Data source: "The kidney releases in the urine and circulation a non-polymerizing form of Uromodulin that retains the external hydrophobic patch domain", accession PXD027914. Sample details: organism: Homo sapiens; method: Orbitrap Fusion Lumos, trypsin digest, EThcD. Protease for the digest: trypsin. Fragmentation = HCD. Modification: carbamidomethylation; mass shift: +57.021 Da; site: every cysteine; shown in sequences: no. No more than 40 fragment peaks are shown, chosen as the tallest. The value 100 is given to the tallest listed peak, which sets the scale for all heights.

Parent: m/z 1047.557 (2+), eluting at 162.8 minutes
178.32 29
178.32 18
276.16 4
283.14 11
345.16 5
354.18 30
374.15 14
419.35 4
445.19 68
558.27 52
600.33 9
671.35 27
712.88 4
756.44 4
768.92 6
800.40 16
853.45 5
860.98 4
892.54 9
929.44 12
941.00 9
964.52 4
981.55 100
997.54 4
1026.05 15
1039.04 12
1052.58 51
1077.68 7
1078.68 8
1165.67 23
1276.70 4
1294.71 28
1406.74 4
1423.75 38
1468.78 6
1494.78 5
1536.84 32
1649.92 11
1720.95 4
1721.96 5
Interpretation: (carb)-GICALLEELAPQRPAGVEK
Conf.: high
Modified residues: carbamylation on the N-terminus | Molecular formula: C90H152N26O29S | Intensity explained: 79% | Cleavages seen: 13 of 18 | Stretches of unproven order: P11-Q12, P14-V17, E18-K19
Peak identities: y2 (276.16), int(ICA) (345.16), b3 (374.15), b4 (445.19), b5 (558.27), y6 (600.33), b6 (671.35), y7 (756.44), y14 2+ (768.92), b7 (800.40), y16 2+ (860.98), b8 (929.44), y17 2+ (941.00), y9-NH3 (964.52), y9 (981.55), y18 2+ (997.54), parent-NH3 2+ (1039.04), y10 (1052.58), y11 (1165.67), y12-H2O (1276.70), y12 (1294.71), y13-NH3 (1406.74), y13 (1423.75), b13 (1494.78), y14 (1536.84), y15 (1649.92), y16 (1720.95), y16 iso1 (1721.96)